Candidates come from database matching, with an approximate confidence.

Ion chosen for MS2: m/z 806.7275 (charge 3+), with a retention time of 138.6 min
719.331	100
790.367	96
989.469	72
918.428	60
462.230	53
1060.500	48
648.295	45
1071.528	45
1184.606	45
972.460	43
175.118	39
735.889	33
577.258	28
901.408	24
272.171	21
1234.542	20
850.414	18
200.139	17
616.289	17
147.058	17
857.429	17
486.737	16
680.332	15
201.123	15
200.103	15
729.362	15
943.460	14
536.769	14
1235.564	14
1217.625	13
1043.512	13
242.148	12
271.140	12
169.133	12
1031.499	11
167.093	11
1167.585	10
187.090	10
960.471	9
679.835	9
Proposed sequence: none found

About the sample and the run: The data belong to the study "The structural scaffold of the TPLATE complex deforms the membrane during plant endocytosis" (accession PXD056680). In terms of species, the sample is from Arabidopsis thaliana. The study determines the structure and flexibility of the plant TPLATE endocytic complex by integrative structural approaches including crosslinking mass spectrometry. The digestion used trypsin.